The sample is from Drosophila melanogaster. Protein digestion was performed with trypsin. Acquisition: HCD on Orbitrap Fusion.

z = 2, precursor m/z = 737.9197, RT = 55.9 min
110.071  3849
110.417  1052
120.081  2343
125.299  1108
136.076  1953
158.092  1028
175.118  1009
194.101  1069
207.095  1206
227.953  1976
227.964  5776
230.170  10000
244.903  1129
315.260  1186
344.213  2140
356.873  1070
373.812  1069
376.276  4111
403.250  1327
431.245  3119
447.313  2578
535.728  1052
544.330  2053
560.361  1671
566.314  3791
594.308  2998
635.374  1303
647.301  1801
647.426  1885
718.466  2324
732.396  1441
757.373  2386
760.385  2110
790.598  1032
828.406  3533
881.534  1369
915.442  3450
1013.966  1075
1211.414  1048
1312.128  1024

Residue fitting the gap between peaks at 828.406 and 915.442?
It works out to 87.036, which fits serine (S) (residue mass 87.032).

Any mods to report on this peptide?
Yes. Modification list: a TMT 6/10/11-plex tag on the N-terminus and a TMT 6/10/11-plex tag on K9.

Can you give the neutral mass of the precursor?
M = (m/z − 1.00728) × 2 = 1473.825 Da.

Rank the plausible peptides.
1. (+229.16)-NSYYASIAK(+229.16), 0.99

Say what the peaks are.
{"Y immonium": 136.076, "whole tag": 230.170, "b1+": 344.213, "y1+": 376.276, "a2+": 403.250, "b2+": 431.245, "y2+": 447.313, "y8++": 566.314, "b3+": 594.308, "y4+": 647.426, "y5+": 718.466, "b4+": 757.373, "b5+": 828.406, "y6+": 881.534, "b6+": 915.442}

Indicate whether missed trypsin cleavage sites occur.
No site was missed.